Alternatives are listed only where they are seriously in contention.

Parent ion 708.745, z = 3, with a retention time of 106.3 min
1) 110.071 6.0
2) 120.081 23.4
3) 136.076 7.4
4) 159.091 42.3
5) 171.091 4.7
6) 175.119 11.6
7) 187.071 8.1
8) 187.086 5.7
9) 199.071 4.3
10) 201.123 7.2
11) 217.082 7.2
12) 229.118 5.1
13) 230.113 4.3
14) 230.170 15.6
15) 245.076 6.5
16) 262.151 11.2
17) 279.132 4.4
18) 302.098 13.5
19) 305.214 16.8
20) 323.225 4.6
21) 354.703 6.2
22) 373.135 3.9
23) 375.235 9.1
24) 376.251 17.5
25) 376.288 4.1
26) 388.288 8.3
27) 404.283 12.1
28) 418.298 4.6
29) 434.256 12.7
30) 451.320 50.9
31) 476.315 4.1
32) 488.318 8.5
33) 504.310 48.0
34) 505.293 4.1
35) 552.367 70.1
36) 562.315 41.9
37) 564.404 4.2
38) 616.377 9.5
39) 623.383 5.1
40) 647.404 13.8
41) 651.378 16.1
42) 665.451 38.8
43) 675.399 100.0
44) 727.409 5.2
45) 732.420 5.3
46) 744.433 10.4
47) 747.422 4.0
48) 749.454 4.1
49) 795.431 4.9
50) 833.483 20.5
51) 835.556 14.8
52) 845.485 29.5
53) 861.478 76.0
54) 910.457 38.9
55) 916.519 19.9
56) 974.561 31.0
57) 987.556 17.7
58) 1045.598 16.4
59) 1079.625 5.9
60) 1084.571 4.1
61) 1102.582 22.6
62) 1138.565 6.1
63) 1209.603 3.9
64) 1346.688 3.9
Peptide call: [+304.2071]-EQLWLAN[+0.9840]EGLITK[+304.2071]
How sure: good
Other contenders: nothing close
Modifications: a TMTpro tag on the N-terminus, deamidation on N7 and a TMTpro tag on K13 | Formula: C85[13C]14H160N18[15N]4O28 | Explained intensity: 57% | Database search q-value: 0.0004 | Source protein: Ras GTPase-activating-like protein IQGAP1 (Iqgap1, Q9JKF1) | Position in protein: 739-751 | Species: Mus musculus | Precursor neutral mass: 2123.213 Da | Order not fixed by the main ion series: N7-E8
Annotation: 159.091 is imm W; 187.071 is internal AN[+0.9840]; 217.082 is internal N[+0.9840]E-28; 245.076 is internal N[+0.9840]E; 302.098 is internal N[+0.9840]EG; 305.214 is cleaved tag; 373.135 is internal AN[+0.9840]EG; 434.256 is b(1); 451.320 is y(1); 552.367 is y(2); 562.315 is b(2); 647.404 is a(3); 665.451 is y(3); 675.399 is b(3); 833.483 is a(4); 835.556 is y(5); 861.478 is b(4); 974.561 is b(5); 1045.598 is b(6); 1079.625 is y(7); 1346.688 is b(9)

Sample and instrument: The material is from Mus musculus. Recorded for this sample: material: chondrocytes; extract: total protein (unenriched); fraction: 04. The proteins were cleaved with trypsin. Instrument | Orbitrap Fusion Lumos.